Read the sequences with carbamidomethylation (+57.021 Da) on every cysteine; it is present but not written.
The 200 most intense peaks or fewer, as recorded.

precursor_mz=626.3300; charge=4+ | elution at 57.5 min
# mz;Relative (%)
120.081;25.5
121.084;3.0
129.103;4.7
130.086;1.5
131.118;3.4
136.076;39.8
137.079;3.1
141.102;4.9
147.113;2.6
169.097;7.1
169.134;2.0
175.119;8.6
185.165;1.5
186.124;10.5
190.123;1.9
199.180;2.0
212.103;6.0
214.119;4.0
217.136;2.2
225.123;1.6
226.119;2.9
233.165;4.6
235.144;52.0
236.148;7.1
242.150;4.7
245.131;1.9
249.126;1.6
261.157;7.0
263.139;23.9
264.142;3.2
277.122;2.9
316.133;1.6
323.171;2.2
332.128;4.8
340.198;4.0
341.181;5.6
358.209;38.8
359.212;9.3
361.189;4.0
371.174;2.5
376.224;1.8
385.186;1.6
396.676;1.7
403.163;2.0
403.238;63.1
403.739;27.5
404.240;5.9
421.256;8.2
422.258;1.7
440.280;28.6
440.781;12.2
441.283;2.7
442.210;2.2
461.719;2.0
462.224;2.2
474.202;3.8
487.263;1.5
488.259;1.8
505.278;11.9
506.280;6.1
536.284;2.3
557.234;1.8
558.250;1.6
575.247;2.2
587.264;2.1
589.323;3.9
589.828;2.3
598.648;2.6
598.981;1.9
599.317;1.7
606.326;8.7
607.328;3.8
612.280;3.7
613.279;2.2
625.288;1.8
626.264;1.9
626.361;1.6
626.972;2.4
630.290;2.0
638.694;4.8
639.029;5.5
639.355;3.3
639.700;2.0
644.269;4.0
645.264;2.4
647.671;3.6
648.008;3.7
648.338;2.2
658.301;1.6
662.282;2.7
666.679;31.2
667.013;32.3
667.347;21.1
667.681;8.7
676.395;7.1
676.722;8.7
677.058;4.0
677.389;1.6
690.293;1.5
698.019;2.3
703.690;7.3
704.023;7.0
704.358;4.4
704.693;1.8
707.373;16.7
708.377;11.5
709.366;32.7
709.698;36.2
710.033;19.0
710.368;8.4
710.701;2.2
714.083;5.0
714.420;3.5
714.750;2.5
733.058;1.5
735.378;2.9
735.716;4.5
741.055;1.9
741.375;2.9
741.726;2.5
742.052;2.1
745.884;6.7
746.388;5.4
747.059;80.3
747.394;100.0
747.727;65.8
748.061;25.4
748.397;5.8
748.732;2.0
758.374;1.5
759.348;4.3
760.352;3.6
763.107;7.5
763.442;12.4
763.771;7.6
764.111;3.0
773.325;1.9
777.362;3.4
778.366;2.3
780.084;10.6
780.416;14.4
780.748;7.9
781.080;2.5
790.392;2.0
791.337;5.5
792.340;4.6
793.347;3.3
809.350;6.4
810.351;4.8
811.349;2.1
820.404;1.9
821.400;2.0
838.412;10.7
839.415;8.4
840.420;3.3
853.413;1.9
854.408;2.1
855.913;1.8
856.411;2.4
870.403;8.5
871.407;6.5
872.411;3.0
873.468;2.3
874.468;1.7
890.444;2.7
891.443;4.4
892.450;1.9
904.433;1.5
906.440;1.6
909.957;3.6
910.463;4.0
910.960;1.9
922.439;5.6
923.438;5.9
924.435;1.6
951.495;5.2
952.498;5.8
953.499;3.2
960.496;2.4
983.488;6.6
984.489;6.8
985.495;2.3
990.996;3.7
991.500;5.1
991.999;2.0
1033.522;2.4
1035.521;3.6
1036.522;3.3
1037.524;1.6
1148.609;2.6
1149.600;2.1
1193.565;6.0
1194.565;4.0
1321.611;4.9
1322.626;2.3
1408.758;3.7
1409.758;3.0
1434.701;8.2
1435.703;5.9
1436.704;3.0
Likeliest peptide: YVLQGFFRPSETVGDLRDFVR picked at isotope +1
Probability: 90%
Modifications: none
Molecular formula: C115H173N31O32
Explained intensity: 61%
Backbone bonds with an ion: 12 of 20
Source protein: Tether containing UBX domain for GLUT4 (ASPSCR1, Q9BZE9)
Organism: Homo sapiens
Fragment annotation: y1 at 175.119, y3 at 421.256, y4 at 536.284, y6^2 at 403.238, y10^2 at 589.323, y13^2 at 745.884, y15^3 at 598.648, y16^3 at 647.671, y17^3 at 666.679, y18^3 at 709.366, y19^3 at 747.059, y20^3 at 780.084, b2 at 263.139, b3 at 376.224, y8-NH3 at 960.496, y17-NH3^2 at 990.996, b2-H2O at 245.131, b3-H2O at 358.209, b7-NH3 at 838.412, a2 at 235.144, internal LQ at 242.150, internal FRPS at 488.259, imm F at 120.081, imm Y at 136.076, imm F iso1 at 121.084, imm Y iso1 at 137.079, a2 iso1 at 236.148, b2 iso1 at 264.142, b3-H2O iso1 at 359.212, y6^2 iso1 at 403.739, y6^2 iso2 at 404.240, y3 iso1 at 422.258, y10^2 iso1 at 589.828, y15^3 iso1 at 598.981, y15^3 iso2 at 599.317, y16^3 iso1 at 648.008, y16^3 iso2 at 648.338, y17^3 iso1 at 667.013, y17^3 iso2 at 667.347, y17^3 iso3 at 667.681, y18^3 iso1 at 709.698, y18^3 iso2 at 710.033, y18^3 iso3 at 710.368, y13^2 iso1 at 746.388, y19^3 iso1 at 747.394, y19^3 iso2 at 747.727, y19^3 iso3 at 748.061, y20^3 iso1 at 780.416, y20^3 iso2 at 780.748, y20^3 iso3 at 781.080, b7-NH3 iso1 at 839.415, b7-NH3 iso2 at 840.420, y17-NH3^2 iso1 at 991.500, y17-NH3^2 iso2 at 991.999

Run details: Sample species: Homo sapiens. The protease used was trypsin. Note that fragmentation was by HCD.